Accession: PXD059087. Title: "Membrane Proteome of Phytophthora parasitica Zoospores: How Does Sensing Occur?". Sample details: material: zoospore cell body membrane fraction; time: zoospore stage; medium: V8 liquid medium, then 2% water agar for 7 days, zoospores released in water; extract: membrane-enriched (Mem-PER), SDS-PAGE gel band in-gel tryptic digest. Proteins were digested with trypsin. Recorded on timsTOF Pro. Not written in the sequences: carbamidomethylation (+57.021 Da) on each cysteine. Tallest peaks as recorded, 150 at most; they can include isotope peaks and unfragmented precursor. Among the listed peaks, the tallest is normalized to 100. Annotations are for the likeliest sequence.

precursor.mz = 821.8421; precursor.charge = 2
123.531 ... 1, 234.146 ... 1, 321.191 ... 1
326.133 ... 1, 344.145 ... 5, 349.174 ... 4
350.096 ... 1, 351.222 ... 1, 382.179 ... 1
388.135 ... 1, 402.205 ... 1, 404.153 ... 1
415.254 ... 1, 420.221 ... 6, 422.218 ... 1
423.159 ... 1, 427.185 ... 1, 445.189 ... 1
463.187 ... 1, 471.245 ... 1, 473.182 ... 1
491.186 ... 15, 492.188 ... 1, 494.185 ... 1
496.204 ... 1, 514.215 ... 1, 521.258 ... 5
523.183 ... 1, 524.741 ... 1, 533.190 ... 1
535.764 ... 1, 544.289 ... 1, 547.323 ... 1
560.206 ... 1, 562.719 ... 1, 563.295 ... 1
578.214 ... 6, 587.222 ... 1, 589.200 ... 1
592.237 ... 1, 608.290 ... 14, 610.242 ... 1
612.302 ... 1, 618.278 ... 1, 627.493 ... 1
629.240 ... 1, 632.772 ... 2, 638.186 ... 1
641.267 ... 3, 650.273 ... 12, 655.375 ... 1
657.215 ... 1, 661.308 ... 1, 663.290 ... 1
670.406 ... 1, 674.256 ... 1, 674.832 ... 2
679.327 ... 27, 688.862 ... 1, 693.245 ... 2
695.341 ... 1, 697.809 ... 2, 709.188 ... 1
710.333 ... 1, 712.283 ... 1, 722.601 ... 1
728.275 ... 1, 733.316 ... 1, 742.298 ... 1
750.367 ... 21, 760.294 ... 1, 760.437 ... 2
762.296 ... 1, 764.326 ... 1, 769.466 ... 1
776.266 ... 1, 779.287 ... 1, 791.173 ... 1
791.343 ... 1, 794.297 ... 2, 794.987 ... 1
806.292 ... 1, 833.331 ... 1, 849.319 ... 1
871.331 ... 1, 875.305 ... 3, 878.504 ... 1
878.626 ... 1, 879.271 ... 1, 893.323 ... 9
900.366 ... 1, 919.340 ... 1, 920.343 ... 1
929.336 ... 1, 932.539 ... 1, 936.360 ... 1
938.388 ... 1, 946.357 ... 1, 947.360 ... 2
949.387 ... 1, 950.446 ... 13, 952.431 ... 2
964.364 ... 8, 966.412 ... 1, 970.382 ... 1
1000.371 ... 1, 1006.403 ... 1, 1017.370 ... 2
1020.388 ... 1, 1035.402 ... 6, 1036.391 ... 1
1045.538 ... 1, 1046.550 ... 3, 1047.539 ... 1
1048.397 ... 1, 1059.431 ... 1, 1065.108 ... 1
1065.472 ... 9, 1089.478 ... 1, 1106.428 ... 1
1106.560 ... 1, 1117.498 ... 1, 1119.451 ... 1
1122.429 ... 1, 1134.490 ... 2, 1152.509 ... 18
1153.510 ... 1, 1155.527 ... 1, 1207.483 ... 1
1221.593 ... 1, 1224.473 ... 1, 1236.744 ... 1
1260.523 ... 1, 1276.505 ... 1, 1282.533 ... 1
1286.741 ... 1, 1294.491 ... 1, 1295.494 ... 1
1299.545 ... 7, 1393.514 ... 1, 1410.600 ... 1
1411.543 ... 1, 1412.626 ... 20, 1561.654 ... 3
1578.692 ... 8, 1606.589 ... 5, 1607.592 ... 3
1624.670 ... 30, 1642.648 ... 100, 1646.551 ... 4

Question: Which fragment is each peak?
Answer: y7 at 679.327, y8 at 750.367, y14 at 1412.626, y12 at 1152.509, b4 at 491.186, y6 at 608.290, y10 at 950.446, y13(2+) at 650.273, y11 at 1065.472, b8 at 893.323, b9 at 964.364, y13 at 1299.545, b10 at 1035.402, b5 at 578.214, y5 at 521.258, b3 at 344.145, y3 at 349.174, b8-18 at 875.305, y13-18(2+) at 641.267, b6 at 693.245, y14-18(2+) at 697.809, y12-18 at 1134.490, b9-18 at 946.357, y7-18 at 661.308, b11 at 1122.429, y15(2+) at 764.326, y12 iso1 at 1153.510, b4-64 at 427.185, b9-64 at 900.366, b4 iso1 at 492.188, b6-64 at 629.240, b13-18 at 1276.505, b5-18 at 560.206, a9 at 936.360, y4-18 at 402.205, b5-64 at 514.215, b3-18 at 326.133, a4 at 463.187, y2 at 234.146, y13-64(2+) at 618.278

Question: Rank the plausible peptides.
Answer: DDLM(ox)SDEAAASTADSK, 99%

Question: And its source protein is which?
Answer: Uncharacterized protein (L917_07008, W2LCP9), residues 946 to 961 (not unique: other genes encoding it, 3).